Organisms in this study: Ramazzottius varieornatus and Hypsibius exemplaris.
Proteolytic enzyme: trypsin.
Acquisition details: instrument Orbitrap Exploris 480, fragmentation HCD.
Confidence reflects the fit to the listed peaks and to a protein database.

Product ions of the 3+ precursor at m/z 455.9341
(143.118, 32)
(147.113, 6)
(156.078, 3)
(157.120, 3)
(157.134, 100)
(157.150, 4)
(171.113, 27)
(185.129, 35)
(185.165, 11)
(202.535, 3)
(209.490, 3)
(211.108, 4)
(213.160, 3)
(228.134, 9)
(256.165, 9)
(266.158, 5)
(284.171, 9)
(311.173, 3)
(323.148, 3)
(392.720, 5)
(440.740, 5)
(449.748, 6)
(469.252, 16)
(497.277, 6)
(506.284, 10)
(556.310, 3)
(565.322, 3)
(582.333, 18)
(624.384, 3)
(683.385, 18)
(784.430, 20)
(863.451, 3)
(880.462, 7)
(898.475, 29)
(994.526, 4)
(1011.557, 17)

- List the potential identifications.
  ALAVLNTTLGQHK - secure

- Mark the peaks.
  157.134 a2, 185.129 b2, 143.118 int(AV-CO), 898.475 y8, 171.113 int(AV), 784.430 y7, 683.385 y6, 582.333 y5, 1011.557 y9, 469.252 y4, 185.165 int(VL-CO), 506.284 y9²⁺, 228.134 int(LN), 284.171 y2, 256.165 b3, 880.462 y8-H2O, 147.113 y1, 497.277 y9-H2O²⁺, 440.740 y8-H2O²⁺, 392.720 y7²⁺, 994.526 y9-NH3, 323.148 int(GQH), 213.160 int(VL)